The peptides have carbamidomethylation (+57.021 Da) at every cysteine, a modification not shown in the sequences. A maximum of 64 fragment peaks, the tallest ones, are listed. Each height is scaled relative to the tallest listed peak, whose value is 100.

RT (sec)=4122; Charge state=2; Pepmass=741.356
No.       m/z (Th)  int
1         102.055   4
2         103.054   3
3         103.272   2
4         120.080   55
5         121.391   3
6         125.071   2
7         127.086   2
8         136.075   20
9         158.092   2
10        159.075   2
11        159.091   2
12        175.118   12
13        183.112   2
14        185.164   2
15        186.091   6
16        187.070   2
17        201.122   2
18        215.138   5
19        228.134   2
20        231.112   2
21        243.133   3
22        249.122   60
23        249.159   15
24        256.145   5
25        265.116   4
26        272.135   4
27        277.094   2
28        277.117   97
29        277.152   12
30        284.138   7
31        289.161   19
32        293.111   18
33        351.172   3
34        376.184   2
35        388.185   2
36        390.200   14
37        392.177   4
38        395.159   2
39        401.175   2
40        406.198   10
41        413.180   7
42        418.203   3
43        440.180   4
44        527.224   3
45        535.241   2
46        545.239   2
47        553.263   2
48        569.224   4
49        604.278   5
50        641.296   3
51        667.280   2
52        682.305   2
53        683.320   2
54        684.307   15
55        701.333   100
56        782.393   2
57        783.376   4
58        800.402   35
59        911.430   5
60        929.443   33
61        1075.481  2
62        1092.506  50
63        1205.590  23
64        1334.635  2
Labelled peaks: 102.055 = Imm-E, 120.080 = Imm-F, 136.075 = Imm-Y, 158.092 = y1-NH3, 159.091 = Imm-W, 175.118 = y1, 215.138 = int(EI-CO), 243.133 = int(EI), 249.122 = a2, 249.159 = int(IY-CO), 256.145 = int(PW-CO), 265.116 = int(YE-CO), 272.135 = y2-NH3, 277.117 = b2, 277.152 = int(IY), 284.138 = int(PW), 289.161 = y2, 293.111 = int(YE), 351.172 = y5^2+, 388.185 = int(EIY-H2O), 390.200 = b3, 392.177 = int(YEV), 401.175 = y3-NH3, 406.198 = int(EIY), 413.180 = int(PWE), 418.203 = y3, 527.224 = int(PWEN), 535.241 = int(EIYE), 553.263 = b4, 604.278 = y4, 682.305 = b5, 683.320 = y5-H2O, 684.307 = y5-NH3, 701.333 = y5, 782.393 = y6-H2O, 783.376 = y6-NH3, 800.402 = y6, 911.430 = y7-H2O, 929.443 = y7, 1075.481 = y8-NH3, 1092.506 = y8, 1205.590 = y9, 1334.635 = y10
Proposed peptide: FEIYEVPWENR
ID confidence: high
Chemical formula: C70H96N16O20
Calculated mass: 1480.6987 Da
Intensity explained: 93%
Backbone bonds with an ion: 10 of 10
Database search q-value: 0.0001
Protein match: Cystatin-SN (CST1, P01037)
Protein's organism: Homo sapiens

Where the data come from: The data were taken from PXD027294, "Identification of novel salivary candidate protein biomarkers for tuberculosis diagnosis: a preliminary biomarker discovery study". Material from Homo sapiens was analysed. Salivary proteins methanol/chloroform precipitated, FASP trypsin digestion, C18 desalting; nanoLC C18 (60 min 6-40% acetonitrile gradient) on Q Exactive Orbitrap, top-10 data-dependent acquisition, positive mode. Sample details: material: saliva. The peptides come from proteins digested with trypsin. Tandem mass spectra were obtained on Q Exactive by means of HCD fragmentation.